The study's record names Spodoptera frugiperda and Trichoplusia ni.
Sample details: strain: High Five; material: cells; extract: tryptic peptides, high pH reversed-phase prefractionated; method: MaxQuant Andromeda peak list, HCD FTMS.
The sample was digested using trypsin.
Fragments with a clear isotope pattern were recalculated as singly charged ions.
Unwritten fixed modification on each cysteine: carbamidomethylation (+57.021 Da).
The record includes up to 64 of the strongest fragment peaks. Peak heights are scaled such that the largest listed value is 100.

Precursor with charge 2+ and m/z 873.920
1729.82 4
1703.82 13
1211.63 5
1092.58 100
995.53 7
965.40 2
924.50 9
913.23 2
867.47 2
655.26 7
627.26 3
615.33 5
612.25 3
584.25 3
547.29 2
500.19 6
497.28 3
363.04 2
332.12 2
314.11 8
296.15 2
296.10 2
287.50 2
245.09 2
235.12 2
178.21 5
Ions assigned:
* 497.28 = y5
* 867.47 = y9
* 924.50 = y10
* 995.53 = y11
* 1092.58 = y12
* 615.33 = y13++
* 245.09 = b3
* 332.12 = b4
* 655.26 = b6
* 1211.63 = y13-H2O
* 314.11 = b4-H2O
* 500.19 = b5-H2O
* 627.26 = a6
* 235.12 = int(HP)
Leading candidate: [Carbamyl]-GGSSWHPAGPSSVPAGPR
Assignment confidence: low, 40%
Not ruled out: something else (low, 60%)